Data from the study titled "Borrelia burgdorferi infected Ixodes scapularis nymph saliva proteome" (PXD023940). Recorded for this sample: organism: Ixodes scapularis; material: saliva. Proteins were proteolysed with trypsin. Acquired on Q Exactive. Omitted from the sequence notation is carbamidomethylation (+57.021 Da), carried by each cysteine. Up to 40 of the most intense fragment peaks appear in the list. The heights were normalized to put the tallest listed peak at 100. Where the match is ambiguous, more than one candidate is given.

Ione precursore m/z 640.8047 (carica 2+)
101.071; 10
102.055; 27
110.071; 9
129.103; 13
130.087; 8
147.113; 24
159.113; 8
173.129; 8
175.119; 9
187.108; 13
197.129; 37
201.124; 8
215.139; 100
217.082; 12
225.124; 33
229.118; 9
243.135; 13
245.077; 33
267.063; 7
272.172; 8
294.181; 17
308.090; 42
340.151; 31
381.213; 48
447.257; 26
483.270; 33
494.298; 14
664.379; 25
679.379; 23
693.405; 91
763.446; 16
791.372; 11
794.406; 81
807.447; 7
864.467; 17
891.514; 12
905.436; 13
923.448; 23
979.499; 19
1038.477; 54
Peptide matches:
#1 ELDEN(deam)GQLSFK 0.99
PTMs: deamidation on N5
Formula: C55H85N13O22
Calculated mass: 1279.5932 Da
Mass error: +1.3 ppm
Cleavages seen: 8 of 10
Observed mass: 1279.595 Da
Residues the ladder does not order: E1-L2, G6-Q7
Peak assignments: 101.071 = imm(Q), 102.055 = a_1, 129.103 = y_1-H2O, 130.087 = y_1-NH3, 147.113 = y_1, 173.129 = int. LS-CO, 201.124 = int. LS, 215.139 = a_2, 217.082 = int. DE-CO, 225.124 = b_2-H2O, 229.118 = int. LD, 243.135 = b_2, 245.077 = int. DE, 294.181 = y_2, 340.151 = b_3-H2O, 381.213 = y_3, 494.298 = y_4, 679.379 = y_6, 794.406 = y_7, 905.436 = y_8-H2O, 923.448 = y_8, 1038.477 = y_9